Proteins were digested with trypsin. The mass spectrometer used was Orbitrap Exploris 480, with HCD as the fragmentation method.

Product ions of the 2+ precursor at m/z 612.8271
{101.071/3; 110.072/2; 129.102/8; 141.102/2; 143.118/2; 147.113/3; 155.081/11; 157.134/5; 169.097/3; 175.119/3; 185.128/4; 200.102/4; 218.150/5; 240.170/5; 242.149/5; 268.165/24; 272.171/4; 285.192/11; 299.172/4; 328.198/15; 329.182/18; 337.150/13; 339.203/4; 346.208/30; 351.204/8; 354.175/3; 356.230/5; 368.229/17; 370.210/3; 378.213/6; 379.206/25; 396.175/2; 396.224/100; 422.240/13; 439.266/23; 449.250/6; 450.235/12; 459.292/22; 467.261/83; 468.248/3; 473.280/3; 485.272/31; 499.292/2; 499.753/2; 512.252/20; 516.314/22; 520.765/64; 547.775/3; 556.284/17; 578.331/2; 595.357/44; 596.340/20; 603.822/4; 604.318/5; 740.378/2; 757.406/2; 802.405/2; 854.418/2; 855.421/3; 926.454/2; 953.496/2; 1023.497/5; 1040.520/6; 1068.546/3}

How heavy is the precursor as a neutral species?
First m/z − 1.00728, then × 2: 1223.640 Da.

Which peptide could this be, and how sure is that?
IAPADNTNRPR
Certainty: 99%

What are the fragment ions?
157.134 (a2) | 175.119 (y1) | 185.128 (b2) | 272.171 (y2) | 379.206 (y6²⁺) | 450.235 (b5-H2O) | 468.248 (b5) | 512.252 (y9-NH3²⁺) | 520.765 (y9²⁺) | 547.775 (y10-NH3²⁺) | 556.284 (y10²⁺) | 603.822 (prec-H2O²⁺) | 604.318 (prec-NH3²⁺) | 740.378 (y6-NH3) | 757.406 (y6) | 854.418 (y7-H2O) | 855.421 (y7-H2O M+1) | 1023.497 (y9-NH3) | 1040.520 (y9)

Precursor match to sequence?
Theory gives m/z 612.8258; the error is then +2.1 ppm.

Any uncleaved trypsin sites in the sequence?
Zero missed sites.